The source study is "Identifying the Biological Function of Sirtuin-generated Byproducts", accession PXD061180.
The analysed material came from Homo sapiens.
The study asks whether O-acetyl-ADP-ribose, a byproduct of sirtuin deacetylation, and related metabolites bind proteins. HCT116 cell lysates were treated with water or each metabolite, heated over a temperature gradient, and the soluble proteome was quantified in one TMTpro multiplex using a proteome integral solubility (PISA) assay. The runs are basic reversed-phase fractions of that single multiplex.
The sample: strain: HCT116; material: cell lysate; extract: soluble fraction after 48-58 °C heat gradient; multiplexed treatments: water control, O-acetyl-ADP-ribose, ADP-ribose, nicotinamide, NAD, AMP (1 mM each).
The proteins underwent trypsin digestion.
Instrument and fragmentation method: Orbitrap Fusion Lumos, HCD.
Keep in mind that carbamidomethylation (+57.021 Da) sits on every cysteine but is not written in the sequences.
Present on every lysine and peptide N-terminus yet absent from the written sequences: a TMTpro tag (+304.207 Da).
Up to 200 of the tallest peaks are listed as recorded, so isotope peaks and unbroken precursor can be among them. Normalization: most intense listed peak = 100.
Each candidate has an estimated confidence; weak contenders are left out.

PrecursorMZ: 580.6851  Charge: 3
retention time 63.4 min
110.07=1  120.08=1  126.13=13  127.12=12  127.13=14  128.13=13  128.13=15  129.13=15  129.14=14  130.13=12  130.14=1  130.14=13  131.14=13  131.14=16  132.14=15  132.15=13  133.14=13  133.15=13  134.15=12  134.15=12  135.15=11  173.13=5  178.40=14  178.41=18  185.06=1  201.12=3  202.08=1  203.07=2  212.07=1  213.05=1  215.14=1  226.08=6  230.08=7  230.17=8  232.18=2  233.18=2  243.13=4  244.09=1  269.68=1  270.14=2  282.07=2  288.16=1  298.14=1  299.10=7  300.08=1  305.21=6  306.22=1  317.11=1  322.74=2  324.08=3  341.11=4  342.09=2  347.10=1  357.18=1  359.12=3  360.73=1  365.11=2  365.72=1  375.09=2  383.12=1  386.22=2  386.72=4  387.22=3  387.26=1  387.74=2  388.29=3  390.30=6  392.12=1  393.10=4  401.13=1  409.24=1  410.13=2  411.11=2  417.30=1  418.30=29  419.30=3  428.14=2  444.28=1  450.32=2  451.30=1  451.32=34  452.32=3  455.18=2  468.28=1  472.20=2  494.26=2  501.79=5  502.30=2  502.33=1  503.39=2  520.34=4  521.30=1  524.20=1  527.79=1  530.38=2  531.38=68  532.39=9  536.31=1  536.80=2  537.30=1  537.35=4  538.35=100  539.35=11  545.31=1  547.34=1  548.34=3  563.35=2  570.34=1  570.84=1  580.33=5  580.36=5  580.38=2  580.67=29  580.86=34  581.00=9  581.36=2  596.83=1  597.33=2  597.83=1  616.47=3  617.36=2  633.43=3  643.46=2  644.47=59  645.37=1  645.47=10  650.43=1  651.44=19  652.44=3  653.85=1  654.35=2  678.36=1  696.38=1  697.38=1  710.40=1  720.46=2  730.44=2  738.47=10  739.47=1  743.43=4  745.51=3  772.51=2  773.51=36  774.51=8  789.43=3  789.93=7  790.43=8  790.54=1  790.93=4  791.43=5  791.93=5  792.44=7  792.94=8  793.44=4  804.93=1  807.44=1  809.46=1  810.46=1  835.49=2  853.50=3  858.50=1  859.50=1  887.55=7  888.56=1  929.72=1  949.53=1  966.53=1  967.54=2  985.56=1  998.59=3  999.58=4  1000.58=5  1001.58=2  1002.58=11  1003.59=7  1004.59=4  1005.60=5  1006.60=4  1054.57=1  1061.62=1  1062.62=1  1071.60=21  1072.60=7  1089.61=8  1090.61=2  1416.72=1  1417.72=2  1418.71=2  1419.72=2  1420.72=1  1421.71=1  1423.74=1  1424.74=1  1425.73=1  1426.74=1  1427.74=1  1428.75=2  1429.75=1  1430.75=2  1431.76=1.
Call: LLLENDSLSK
Estimated confidence: 99%
Lower-ranked matches: none found
Formula: C65[13C]14H136N14[15N]4O24; Precursor mass error: +0.5 ppm; Intensity explained: 70%; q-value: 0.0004; Source protein: Uveal autoantigen with coiled-coil domains and ankyrin repeats (UACA, Q9BZF9); Species: Homo sapiens; Observed mass: 1739.033 Da; Order not fixed by the main ion series: none
Ion assignments: 126.13 reporter; 127.12 reporter; 127.13 reporter; 128.13 reporter; 128.13 reporter; 129.13 reporter; 129.14 reporter; 130.13 reporter; 130.14 reporter; 130.14 reporter; 131.14 reporter; 131.14 reporter; 132.14 reporter; 132.15 reporter; 133.14 reporter; 133.15 reporter; 134.15 reporter; 134.15 reporter; 135.15 reporter; 173.13 int(SL-CO); 185.06 int(DS-H2O); 201.12 int(SL); 202.08 int(ND-CO); 203.07 int(DS); 215.14 int(LE-CO); 226.08 int(EN-H2O); 230.08 int(ND); 243.13 int(LE); 244.09 int(EN); 269.68 y2^2+; 270.14 int(SLS-H2O); 288.16 int(SLS); 299.10 int(NDS-H2O); 305.21 cleaved tag; 306.22 cleaved tag 13C; 317.11 int(NDS); 341.11 int(END-H2O); 357.18 int(LEN); 359.12 int(END); 360.73 y4-H2O^2+; 390.30 a1; 418.30 b1; 419.30 b1 13C; 451.32 y1; 452.32 y1 13C; 472.20 int(LEND); 503.39 a2; 520.34 y2-H2O; 531.38 b2; 532.39 b2 13C; 538.35 y2; 539.35 y2 13C; 596.83 y8-NH3^2+; 597.33 y8-NH3^2+ 13C; 597.83 y8-NH3^2+ 13C2; 616.47 a3; 633.43 y3-H2O; 644.47 b3; 645.47 b3 13C; 651.44 y3; 652.44 y3 13C; 720.46 y4-H2O; 738.47 y4; 739.47 y4 13C; 745.51 a4; 773.51 b4; 774.51 b4 13C; 835.49 y5-H2O; 853.50 y5; 887.55 b5; 888.56 b5 13C; 949.53 y6-H2O; 967.54 y6; 985.56 b6-NH3; 1002.58 b6; 1003.59 b6 13C; 1004.59 b6 13C2; 1061.62 a7; 1062.62 a7 13C; 1071.60 b7-H2O; 1072.60 b7-H2O 13C; 1089.61 b7; 1090.61 b7 13C